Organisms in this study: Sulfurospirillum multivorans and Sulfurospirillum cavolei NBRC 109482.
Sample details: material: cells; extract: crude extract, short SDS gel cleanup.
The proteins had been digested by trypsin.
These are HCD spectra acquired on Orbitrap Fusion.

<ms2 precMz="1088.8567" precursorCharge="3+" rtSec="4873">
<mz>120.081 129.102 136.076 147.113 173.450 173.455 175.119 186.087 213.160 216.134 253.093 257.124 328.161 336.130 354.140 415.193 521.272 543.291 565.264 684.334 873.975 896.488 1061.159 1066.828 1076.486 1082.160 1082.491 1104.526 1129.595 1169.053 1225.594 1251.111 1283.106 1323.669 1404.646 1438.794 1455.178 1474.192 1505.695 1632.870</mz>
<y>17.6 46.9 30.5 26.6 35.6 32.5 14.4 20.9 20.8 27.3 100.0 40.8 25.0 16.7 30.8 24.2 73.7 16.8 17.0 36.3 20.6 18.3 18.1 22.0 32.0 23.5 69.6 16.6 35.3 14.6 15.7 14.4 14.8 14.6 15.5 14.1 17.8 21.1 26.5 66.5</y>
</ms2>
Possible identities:
  SFC[+57.0215]NPNSINSSSLM[+15.9949]GDVTGTGLIVIYPYNK (confidence 0.60)
  none of these (confidence 0.40)
Observed mass: 3263.548 Da
Identified fragments: y4+ at 521.272, y1-H2O+ at 129.102, y5+ at 684.334, immonium Y at 136.076, y1+ at 147.113, y7+ at 896.488, immonium F at 120.081, y13+ at 1438.794
Probably co-isolated: ANAASKPVITATQMLLSMAEK, 2+, precursor 1088.08. Ions: b2+ at 186.087, b3+ at 257.124, b4+ at 328.161, b5+ at 415.193, b6+ at 543.291, y5+ at 565.264, y12+ at 1323.669, y15+ at 1632.870